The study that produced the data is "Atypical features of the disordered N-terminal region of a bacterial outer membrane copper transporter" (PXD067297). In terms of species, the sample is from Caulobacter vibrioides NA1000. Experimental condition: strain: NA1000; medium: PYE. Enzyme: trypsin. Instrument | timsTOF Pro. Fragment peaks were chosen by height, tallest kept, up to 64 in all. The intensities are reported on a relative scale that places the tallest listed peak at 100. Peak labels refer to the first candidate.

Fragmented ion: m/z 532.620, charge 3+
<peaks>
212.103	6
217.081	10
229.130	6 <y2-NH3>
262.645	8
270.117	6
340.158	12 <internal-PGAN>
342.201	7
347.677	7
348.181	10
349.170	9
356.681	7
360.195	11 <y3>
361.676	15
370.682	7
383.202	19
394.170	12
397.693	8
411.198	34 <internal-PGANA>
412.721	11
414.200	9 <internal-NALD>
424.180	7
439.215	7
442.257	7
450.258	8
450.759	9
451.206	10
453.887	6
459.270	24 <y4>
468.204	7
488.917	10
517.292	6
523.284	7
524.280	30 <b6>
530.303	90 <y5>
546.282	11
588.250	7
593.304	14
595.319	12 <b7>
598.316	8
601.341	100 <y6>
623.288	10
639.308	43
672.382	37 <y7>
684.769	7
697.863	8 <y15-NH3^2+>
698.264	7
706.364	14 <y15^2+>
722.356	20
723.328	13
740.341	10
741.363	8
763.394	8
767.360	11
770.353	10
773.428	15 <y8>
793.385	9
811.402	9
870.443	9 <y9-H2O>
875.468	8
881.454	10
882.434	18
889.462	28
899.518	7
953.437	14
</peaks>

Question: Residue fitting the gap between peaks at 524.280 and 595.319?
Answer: A residue mass of 71.037, that of alanine (A), matches the observed gap of 71.039.

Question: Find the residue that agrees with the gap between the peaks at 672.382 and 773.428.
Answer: The interval measures 101.046 and matches threonine (T), residue mass 101.048.

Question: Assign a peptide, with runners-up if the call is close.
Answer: LAPGANALDTAAAVNAR
How sure: 99%